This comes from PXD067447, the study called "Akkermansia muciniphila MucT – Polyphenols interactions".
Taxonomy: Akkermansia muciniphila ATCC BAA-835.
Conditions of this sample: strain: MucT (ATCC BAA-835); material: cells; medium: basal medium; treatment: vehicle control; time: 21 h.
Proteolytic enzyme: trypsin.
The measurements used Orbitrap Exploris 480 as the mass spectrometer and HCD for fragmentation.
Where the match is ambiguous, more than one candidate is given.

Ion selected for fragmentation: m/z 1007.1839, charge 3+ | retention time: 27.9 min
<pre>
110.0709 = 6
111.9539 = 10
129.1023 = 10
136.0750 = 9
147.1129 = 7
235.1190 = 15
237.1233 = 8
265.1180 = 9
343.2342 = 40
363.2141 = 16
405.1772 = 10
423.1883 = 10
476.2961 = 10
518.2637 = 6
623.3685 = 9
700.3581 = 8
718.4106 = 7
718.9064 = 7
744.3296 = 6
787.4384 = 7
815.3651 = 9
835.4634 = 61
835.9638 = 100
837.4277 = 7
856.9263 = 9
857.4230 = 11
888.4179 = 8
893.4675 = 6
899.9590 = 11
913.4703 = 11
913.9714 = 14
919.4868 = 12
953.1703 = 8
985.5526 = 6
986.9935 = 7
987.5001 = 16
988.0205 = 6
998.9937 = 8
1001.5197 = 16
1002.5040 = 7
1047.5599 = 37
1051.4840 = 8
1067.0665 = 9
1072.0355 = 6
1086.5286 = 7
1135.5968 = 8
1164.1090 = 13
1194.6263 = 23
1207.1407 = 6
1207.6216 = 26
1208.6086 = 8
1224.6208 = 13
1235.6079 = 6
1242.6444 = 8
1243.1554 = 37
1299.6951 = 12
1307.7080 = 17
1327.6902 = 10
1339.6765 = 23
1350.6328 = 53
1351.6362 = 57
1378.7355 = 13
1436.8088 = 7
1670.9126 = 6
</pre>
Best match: YTGTIASGHYAIDPHKIFPIHNGADPVK
How sure: secure, 99%
Mass error: -1.8 ppm
Explained intensity: 70%
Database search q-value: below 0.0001
Protein: starch synthase (Amuc_1869, B2UN72)
Order not fixed by the main ion series: Y1-T2, G3-T4, A6-H9, A11-I12, P14-H15, P19-I20, N22-D25, P26-V27
Assigned peaks:
<pre>
110.0709 = 6 = immonium H
111.9539 = 10 = none
129.1023 = 10 = y1-H2O
136.0750 = 9 = immonium Y
147.1129 = 7 = y1
235.1190 = 15 = int. PH
237.1233 = 8 = a2
265.1180 = 9 = b2
343.2342 = 40 = y3
363.2141 = 16 = int. PHK
405.1772 = 10 = b4-H2O
423.1883 = 10 = b4
476.2961 = 10 = int. PHKI
518.2637 = 6 = b5-H2O
623.3685 = 9 = int. PHKIF
700.3581 = 8 = y7
718.4106 = 7 = y13 2+
718.9064 = 7 = y13 2+ isotope
744.3296 = 6 = none
787.4384 = 7 = none
815.3651 = 9 = none
835.4634 = 61 = y15 2+
835.9638 = 100 = y15 2+ isotope
837.4277 = 7 = y8
856.9263 = 9 = b16 2+
857.4230 = 11 = b16 2+ isotope
888.4179 = 8 = b9
893.4675 = 6 = none
899.9590 = 11 = none
913.4703 = 11 = b17 2+
913.9714 = 14 = b17 2+ isotope
919.4868 = 12 = none
953.1703 = 8 = none
985.5526 = 6 = none
986.9935 = 7 = b18 2+
987.5001 = 16 = b18 2+ isotope
988.0205 = 6 = none
998.9937 = 8 = none
1001.5197 = 16 = precursor-NH3 3+
1002.5040 = 7 = none
1047.5599 = 37 = y10
1051.4840 = 8 = b10
1067.0665 = 9 = none
1072.0355 = 6 = none
1086.5286 = 7 = none
1135.5968 = 8 = none
1164.1090 = 13 = none
1194.6263 = 23 = y11
1207.1407 = 6 = none
1207.6216 = 26 = none
1208.6086 = 8 = b22-H2O 2+
1224.6208 = 13 = none
1235.6079 = 6 = b12
1242.6444 = 8 = y23 2+
1243.1554 = 37 = none
1299.6951 = 12 = none
1307.7080 = 17 = y12
1327.6902 = 10 = none
1339.6765 = 23 = none
1350.6328 = 53 = b13
1351.6362 = 57 = b13 isotope
1378.7355 = 13 = none
1436.8088 = 7 = none
1670.9126 = 6 = none
</pre>